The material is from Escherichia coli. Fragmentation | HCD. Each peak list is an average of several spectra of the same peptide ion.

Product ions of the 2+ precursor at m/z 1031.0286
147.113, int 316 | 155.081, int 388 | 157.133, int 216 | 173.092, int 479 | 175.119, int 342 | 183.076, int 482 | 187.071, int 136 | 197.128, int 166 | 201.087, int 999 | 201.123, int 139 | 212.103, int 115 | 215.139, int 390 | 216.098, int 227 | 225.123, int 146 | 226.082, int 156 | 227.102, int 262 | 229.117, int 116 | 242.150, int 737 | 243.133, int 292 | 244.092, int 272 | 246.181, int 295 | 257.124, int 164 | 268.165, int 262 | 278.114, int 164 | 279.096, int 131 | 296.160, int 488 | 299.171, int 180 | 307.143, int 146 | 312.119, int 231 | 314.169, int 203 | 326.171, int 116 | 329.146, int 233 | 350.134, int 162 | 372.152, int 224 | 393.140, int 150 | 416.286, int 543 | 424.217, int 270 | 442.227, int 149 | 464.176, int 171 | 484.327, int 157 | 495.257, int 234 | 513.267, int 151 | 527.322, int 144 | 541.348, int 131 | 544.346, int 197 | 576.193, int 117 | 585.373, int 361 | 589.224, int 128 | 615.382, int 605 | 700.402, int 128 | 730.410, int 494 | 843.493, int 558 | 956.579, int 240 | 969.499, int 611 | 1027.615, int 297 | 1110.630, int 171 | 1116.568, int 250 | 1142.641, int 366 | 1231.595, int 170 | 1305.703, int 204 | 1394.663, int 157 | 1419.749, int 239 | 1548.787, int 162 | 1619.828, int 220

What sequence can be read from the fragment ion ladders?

The precursor has m/z 1031.0286 and charge 2+, which gives a neutral mass of 2060.043 Da.

Starting from water plus a proton (19.018), the y series reads from the C-terminus:
y1 147.113: +128.095 = K
y2 246.181: +99.068 = V
y4 416.286: +170.105 = a gap that may be A + V, or G + L/I (this step gives no order)
y5 544.346: +128.060 = Q
y6 615.382: +71.036 = A
y7 730.410: +115.028 = D
y8 843.493: +113.083 = L/I
y9 956.579: +113.086 = L/I
y10 1027.615: +71.036 = A
y11 1142.641: +115.026 = D
y12 1305.703: +163.062 = Y
y13 1419.749: +114.046 = N
y14 1548.787: +129.038 = E
y15 1619.828: +71.041 = A
From: last y ion; to: whole peptide (MH+); difference: 441.22 = an unassigned stretch

From a start of one proton (1.007), the b ions read from the N-terminal end:
b2 201.087: +200.080 = a gap that may be A + E, or C + P (this step gives no order)
b3 314.169: +113.082 = L/I
b4 442.227: +128.058 = Q
b5 513.267: +71.040 = A

From these steps alone: <200.080>LQAENYDALLDAQ<170.105>VK. Each L may be isoleucine.

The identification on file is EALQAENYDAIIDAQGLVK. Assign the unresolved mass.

EA accounts for the 200.080 gap (calc. 200.080).
GL accounts for the 170.105 gap (calc. 170.106).
Its calculated mass is 2060.043 Da, and the precursor gives 2060.043.

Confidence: confident
Peaks accounted for: 147.113: y(1); 246.181: y(2); 416.286: y(4); 544.346: y(5); 615.382: y(6); 730.410: y(7); 843.493: y(8); 956.579: y(9); 1027.615: y(10); 1142.641: y(11); 1305.703: y(12); 1419.749: y(13); 1548.787: y(14); 1619.828: y(15); 201.087: b(2); 314.169: b(3); 442.227: b(4); 513.267: b(5); 527.322: y(5)-NH3; 183.076: b(2)-H2O; 296.160: b(3)-H2O; 424.217: b(4)-H2O; 495.257: b(5)-H2O; 173.092: a(2); 187.071: internal DA; 201.123: internal ID-CO; 216.098: internal EN-CO; 226.082: internal EN-H2O; 229.117: internal ID; 242.150: internal LQ; 244.092: internal EN; 257.124: internal AQG; 278.114: internal NY; 279.096: internal YD; 299.171: internal QGL; 329.146: internal QAE; 350.134: internal YDA; 372.152: internal DAQG; 393.140: internal NYD; 464.176: internal NYDA